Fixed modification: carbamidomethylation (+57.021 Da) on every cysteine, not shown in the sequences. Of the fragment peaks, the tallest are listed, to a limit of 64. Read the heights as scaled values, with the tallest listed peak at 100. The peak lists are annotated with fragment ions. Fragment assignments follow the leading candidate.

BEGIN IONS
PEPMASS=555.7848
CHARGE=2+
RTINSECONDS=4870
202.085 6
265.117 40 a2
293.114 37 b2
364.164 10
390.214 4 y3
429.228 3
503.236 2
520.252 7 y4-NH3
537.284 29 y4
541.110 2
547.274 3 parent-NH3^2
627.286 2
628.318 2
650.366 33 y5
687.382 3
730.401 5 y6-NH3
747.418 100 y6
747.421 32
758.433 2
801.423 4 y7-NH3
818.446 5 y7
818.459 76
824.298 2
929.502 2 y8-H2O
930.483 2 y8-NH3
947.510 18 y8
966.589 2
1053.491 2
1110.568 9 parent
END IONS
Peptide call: YEAPLFNTR [very high]
PTMs: none | Formula: C51H75N13O15 | Calculated mass: 1109.5506 Da | Precursor error: +4.0 ppm | Backbone bonds with an ion: 6 of 8 | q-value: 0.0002 | Protein match: NADH-ubiquinone oxidoreductase 75 kDa subunit, mitochondrial (ndufs1.L, A0A8J0TIW2) | Species: Xenopus laevis | Neutral mass: 1109.555 Da | Stretches of unproven order: N7-R9

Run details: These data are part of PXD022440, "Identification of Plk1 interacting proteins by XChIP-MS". The sample analysed here came from Xenopus laevis. Sample conditions: material: chromatin immunoprecipitate from sperm nuclei replicated in egg extract; extract: formaldehyde cross-linked chromatin immunoprecipitation, in-gel tryptic digest. The enzyme used for digestion was trypsin. The peptides were measured on TripleTOF 4600.